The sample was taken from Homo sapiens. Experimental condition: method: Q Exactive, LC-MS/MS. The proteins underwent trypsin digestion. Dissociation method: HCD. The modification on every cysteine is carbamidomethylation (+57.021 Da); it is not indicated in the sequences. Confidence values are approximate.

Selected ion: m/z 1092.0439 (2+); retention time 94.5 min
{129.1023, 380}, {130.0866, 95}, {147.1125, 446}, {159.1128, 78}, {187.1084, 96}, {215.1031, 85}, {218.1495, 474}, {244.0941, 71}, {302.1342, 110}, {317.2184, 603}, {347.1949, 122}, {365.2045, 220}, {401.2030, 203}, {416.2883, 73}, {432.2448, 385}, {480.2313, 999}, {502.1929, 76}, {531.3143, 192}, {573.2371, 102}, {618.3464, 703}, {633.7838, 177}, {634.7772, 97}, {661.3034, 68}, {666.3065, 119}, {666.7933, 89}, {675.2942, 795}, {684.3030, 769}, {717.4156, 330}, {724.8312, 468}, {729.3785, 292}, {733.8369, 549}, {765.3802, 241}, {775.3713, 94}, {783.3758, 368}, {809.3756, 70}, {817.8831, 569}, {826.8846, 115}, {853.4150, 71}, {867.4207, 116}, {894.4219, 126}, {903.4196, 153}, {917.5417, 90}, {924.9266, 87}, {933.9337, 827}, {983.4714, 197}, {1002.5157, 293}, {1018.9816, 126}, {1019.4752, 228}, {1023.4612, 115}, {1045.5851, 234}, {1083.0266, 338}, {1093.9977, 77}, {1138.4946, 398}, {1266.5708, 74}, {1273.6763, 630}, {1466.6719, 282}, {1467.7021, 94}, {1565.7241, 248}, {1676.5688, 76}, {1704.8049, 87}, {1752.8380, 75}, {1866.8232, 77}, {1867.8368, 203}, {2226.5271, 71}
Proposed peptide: RAHDWVEEDQTVVSVDVAK
Match confidence: 99%
PTMs: none | Elemental formula: C94H147N27O33 | Monoisotopic mass: 2182.0655 Da | Share of listed intensity explained: 82% | Bonds covered: 16 of 18 | From protein: Protein NOXP20 (FAM114A1, Q8IWE2) | Position in protein: 391-409 | Order taken from the database: R1-H3
What each peak is: y1+ at 147.1125, y2+ at 218.1495, y3+ at 317.2184, y4+ at 432.2448, y5+ at 531.3143, y6+ at 618.3464, y7+ at 717.4156, y9+ at 917.5417, y10+ at 1045.5851, b3+ at 365.2045, b4+ at 480.2313, b5+ at 666.3065, b6+ at 765.3802, b7+ at 894.4219, b8+ at 1023.4612, b9+ at 1138.4946, b10++ at 633.7838, b11++ at 684.3030, b12+ at 1466.6719, b12++ at 733.8369, b13+ at 1565.7241, b13++ at 783.3758, b14++ at 826.8846, b16++ at 933.9337, b17++ at 983.4714, b18++ at 1018.9816, y1-H2O+ at 129.1023, y1-NH3+ at 130.0866, b3-H2O+ at 347.1949, b11-H2O++ at 675.2942, b12-H2O++ at 724.8312, b14-H2O++ at 817.8831, b15-H2O++ at 867.4207, b16-H2O++ at 924.9266, precursor-H2O++ at 1083.0266, internal VS-CO at 159.1128, internal VS at 187.1084, internal VD at 215.1031, internal DQ at 244.0941, internal SVD at 302.1342, internal VSVD at 401.2030, b18++ 13C at 1019.4752